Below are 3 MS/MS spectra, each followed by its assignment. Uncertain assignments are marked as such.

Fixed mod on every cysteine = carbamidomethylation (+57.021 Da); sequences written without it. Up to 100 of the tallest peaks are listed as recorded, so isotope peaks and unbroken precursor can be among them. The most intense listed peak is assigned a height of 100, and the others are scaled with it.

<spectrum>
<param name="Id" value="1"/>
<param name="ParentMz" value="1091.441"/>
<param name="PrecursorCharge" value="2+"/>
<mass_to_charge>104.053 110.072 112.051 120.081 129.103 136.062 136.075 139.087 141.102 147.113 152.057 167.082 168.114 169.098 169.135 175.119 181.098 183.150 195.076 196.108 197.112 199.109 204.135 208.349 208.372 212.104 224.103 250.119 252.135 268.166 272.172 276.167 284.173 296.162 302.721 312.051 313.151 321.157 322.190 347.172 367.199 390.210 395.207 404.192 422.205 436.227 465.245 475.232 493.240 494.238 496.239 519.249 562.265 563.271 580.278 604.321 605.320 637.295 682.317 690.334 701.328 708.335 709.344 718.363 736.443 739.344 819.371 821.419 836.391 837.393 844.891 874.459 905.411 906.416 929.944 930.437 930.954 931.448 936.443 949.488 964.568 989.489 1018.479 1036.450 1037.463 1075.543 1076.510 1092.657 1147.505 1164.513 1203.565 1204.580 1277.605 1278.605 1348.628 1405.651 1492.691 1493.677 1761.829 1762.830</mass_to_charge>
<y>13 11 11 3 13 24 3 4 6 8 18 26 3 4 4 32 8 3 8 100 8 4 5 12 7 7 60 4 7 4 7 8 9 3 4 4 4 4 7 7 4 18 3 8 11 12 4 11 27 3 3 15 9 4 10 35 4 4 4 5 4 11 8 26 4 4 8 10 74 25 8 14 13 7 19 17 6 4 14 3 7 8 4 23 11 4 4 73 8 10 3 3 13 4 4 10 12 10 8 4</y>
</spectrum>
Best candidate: GS[+79.9663]PPTASGALQMS[+79.9663]PGYENTR picked at isotope +1
Certainty: strong, 95%
Competing matches: n/a
Modifications: phosphorylation on S2 and phosphorylation on S13; Chemical formula: C84H135N25O37P2S; Calculated monoisotopic mass: 2179.8647 Da; From protein: Dim2-associated protein 1 (dap-1, V5IMT0)
Marked peaks:
- 175.119: y1
- 276.167: y2
- 390.210: y3
- 519.249: y4
- 682.317: y5
- 739.344: y6
- 836.391: y7
- 819.371: y7-NH3
- 905.411: y8-H3PO4
- 1036.450: y9-H3PO4
- 1164.513: y10-H3PO4
- 1277.605: y11-H3PO4
- 1348.628: y12-H3PO4
- 1405.651: y13-H3PO4
- 1492.691: y14-H3PO4
- 1761.829: y17-H3PO4
- 929.944: y18-H3PO4^2
- 224.103: b3-H3PO4
- 321.157: b4-H3PO4
- 422.205: b5-H3PO4
- 493.240: b6-H3PO4
- 580.278: b7-H3PO4
- 637.295: b8-H3PO4
- 708.335: b9-H3PO4
- 821.419: b10-H3PO4
- 181.098: PT-H2O internal
- 199.109: PT internal
- 296.162: PPT internal
- 367.199: PPTA internal
- 104.053: imm. M
- 136.075: imm. Y
- 709.344: b9-H3PO4 M+1
- 837.393: y7 M+1
- 906.416: y8-H3PO4 M+1
- 1278.605: y11-H3PO4 M+1
- 1762.830: y17-H3PO4 M+1

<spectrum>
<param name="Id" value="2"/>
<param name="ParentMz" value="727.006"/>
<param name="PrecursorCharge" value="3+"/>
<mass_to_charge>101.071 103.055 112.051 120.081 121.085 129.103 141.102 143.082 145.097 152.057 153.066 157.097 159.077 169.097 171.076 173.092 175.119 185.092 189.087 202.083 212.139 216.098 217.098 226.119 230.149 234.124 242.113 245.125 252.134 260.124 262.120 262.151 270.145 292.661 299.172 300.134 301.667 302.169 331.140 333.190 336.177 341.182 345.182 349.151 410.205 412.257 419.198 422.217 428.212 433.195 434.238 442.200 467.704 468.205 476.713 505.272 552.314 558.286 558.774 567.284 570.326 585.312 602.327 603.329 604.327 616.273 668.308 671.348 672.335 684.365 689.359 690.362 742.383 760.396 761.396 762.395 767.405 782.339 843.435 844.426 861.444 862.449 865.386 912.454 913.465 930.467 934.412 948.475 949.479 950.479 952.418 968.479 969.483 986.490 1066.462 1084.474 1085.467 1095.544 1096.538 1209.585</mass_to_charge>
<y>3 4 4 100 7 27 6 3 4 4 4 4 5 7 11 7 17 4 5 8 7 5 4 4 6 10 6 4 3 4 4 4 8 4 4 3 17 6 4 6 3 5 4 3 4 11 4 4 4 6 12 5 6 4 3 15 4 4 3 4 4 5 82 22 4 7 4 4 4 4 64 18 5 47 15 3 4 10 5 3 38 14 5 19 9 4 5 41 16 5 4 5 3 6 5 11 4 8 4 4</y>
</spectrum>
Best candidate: KTS[+79.9663]ISANTSNFSTASPATASR
Certainty: moderate, 75%
Competing matches: KT[+79.9663]SISANTSNFSTASPATASR [very weak, 10%]; KTSIS[+79.9663]ANTSNFSTASPATASR [very weak, 10%]
From protein: GYF domain-containing protein (NCU09657, Q7S266)
Marked peaks (best match):
- 175.119: y1
- 262.151: y2
- 333.190: y3
- 434.238: y4
- 505.272: y5
- 602.327: y6
- 301.667: y6^2
- 689.359: y7
- 345.182: y7^2
- 760.396: y8
- 861.444: y9
- 948.475: y10
- 1095.544: y11
- 1209.585: y12
- 230.149: b2
- 668.308: b6
- 782.339: b7
- 442.200: b8^2
- 1084.474: b10
- 616.273: b11^2
- 245.125: y2-NH3
- 292.661: y6-H2O^2
- 671.348: y7-H2O
- 672.335: y7-NH3
- 336.177: y7-H2O^2
- 742.383: y8-H2O
- 843.435: y9-H2O
- 844.426: y9-NH3
- 422.217: y9-H2O^2
- 930.467: y10-H2O
- 212.139: b2-H2O
- 299.172: b3-H3PO4
- 412.257: b4-H3PO4
- 570.326: b6-H3PO4
- 684.365: b7-H3PO4
- 865.386: b8-H2O
- 433.195: b8-H2O^2
- 952.418: b9-H2O
- 476.713: b9-H2O^2
- 986.490: b10-H3PO4
- 1066.462: b10-H2O
- 567.284: b11-H3PO4^2
- 141.102: PA-CO internal
- 145.097: TA-CO internal
- 157.097: SP-CO internal
- 159.077: SA internal
- 169.097: PA internal
- 171.076: TS-H2O internal
- 173.092: TA internal
- 185.092: SP internal
- 189.087: TS internal
- 202.083: SN internal
- 216.098: NT internal
- 234.124: NF-CO internal
- 242.113: STA-H2O internal
- 252.134: PAT-H2O internal
- 260.124: STA internal
- 262.120: NF internal
- 270.145: PAT internal
- 331.140: SNF-H2O internal
- 341.182: PATA internal
- 349.151: SNF internal
- 428.212: PATAS internal
- 120.081: imm. F
- 121.085: imm. F M+1
- 302.169: y6^2 M+1
- 603.329: y6 M+1
- 604.327: y6 M+2
- 690.362: y7 M+1
- 761.396: y8 M+1
- 762.395: y8 M+2
- 862.449: y9 M+1
- 949.479: y10 M+1
- 950.479: y10 M+2
- 1096.538: y11 M+1

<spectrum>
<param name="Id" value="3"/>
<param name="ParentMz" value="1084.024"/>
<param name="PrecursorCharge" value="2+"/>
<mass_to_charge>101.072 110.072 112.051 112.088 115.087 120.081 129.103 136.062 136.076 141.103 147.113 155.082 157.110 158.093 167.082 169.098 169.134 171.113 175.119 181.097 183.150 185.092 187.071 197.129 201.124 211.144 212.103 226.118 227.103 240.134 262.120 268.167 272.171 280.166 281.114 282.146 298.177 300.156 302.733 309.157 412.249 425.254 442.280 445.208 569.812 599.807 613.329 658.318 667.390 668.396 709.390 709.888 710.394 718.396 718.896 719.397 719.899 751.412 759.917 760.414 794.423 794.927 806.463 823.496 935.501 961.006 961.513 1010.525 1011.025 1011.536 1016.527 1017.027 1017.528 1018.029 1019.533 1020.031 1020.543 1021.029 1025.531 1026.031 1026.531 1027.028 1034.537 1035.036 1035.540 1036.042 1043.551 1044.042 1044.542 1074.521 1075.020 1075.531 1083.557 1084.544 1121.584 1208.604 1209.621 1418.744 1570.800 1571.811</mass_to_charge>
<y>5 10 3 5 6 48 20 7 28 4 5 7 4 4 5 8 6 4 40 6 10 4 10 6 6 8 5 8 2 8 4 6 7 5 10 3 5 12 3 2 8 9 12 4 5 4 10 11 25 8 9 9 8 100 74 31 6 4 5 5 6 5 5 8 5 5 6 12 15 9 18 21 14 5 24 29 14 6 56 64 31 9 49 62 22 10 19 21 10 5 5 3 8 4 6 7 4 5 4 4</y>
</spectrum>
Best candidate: EGLYST[+79.9663]PLSWERPQPGLR picked at isotope +1
Certainty: very strong, 98%
Competing matches: n/a
Modifications: phosphorylation on T6; Chemical formula: C94H145N26O31P; Calculated monoisotopic mass: 2165.0307 Da; From protein: BHLH domain-containing protein (NCU05970, Q7RU12)
Marked peaks:
- 175.119: y1
- 442.280: y4
- 667.390: y6
- 823.496: y7
- 569.812: y9^2
- 613.329: y10^2
- 718.396: y12^2
- 187.071: b2
- 300.156: b3
- 157.110: y1-H2O
- 158.093: y1-NH3
- 425.254: y4-NH3
- 806.463: y7-NH3
- 935.501: y8-NH3
- 1121.584: y9-NH3
- 1208.604: y10-NH3
- 1418.744: y12-NH3
- 709.390: y12-H2O^2
- 709.888: y12-NH3^2
- 759.917: y13-H3PO4^2
- 282.146: b3-H2O
- 445.208: b4-H2O
- 1034.537: precursor-H3PO4^2
- 1074.521: precursor-H2O^2
- 155.082: PG internal
- 171.113: GL internal
- 183.150: PL-CO internal
- 201.124: LS internal
- 211.144: PL internal
- 226.118: PQ internal
- 268.167: PGL internal
- 280.166: PLS-H2O internal
- 298.177: PLS internal
- 101.072: imm. Q
- 112.088: imm. R-NH3
- 136.076: imm. Y
- 668.396: y6 M+1
- 710.394: y12-NH3^2 M+1
- 718.896: y12^2 M+1
- 719.397: y12^2 M+2
- 719.899: y12^2 M+3
- 760.414: y13-H3PO4^2 M+1
- 1035.036: precursor-H3PO4^2 M+1
- 1035.540: precursor-H3PO4^2 M+2
- 1036.042: precursor-H3PO4^2 M+3
- 1075.020: precursor-H2O^2 M+1
- 1075.531: precursor-H2O^2 M+2

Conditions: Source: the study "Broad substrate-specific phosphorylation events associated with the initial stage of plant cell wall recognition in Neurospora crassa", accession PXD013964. The sample under study is from Neurospora crassa. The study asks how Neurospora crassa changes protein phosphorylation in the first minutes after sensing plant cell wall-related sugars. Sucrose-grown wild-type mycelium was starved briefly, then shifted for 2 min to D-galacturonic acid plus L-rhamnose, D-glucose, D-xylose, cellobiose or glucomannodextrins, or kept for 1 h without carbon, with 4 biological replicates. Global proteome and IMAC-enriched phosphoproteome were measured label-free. Digestion was done with trypsin. Data were collected on Q Exactive.